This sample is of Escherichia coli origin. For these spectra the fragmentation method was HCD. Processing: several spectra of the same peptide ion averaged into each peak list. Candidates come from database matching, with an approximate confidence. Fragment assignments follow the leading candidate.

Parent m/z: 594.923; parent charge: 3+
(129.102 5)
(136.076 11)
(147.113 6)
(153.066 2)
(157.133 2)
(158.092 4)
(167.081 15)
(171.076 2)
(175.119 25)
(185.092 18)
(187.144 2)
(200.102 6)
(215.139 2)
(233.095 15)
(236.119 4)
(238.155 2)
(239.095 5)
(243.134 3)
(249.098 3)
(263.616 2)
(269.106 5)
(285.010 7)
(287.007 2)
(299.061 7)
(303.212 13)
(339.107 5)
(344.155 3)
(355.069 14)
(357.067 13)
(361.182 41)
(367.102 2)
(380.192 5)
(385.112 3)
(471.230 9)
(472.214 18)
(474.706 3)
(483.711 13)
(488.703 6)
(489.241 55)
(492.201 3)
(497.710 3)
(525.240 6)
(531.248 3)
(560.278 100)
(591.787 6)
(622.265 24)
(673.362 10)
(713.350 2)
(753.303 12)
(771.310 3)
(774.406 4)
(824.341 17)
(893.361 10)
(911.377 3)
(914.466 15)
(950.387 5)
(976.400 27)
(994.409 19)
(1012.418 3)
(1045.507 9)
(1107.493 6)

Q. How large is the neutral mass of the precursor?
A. 1781.747 Da; that is (m/z − 1.00728) times 3.

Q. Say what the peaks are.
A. 175.119 (y1), 361.182 (y3), 489.241 (y4), 560.278 (y5), 673.362 (y6), 774.406 (y7), 771.310 (b6), 158.092 (y1-NH3), 344.155 (y3-NH3), 471.230 (y4-H2O), 472.214 (y4-NH3), 236.119 (y4-H2O 2+), 914.466 (y9-H3PO4), 1045.507 (y10-H3PO4), 591.787 (y11-H3PO4 2+), 622.265 (b5-H2O), 753.303 (b6-H2O), 824.341 (b7-H2O), 911.377 (b8-H3PO4), 233.095 (a2), 187.144 (internal TL-CO), 200.102 (internal AQ), 215.139 (internal TL), 243.134 (internal LE), 269.106 (internal HM), 380.192 (internal LEH)

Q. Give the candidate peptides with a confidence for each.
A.
  EMLEHMAS[Phospho]TLAQGER (fairly confident)
  EMLEHMAST[Phospho]LAQGER (doubtful)
The fragments leave the site open.

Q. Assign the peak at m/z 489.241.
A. Ion: y4. m/z: 489.241. Corresponds to the last 4 residues (QGER), charge 1+.

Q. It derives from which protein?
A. Integration host factor subunit beta (ihfB, P0A6Y1), residues 28 to 42.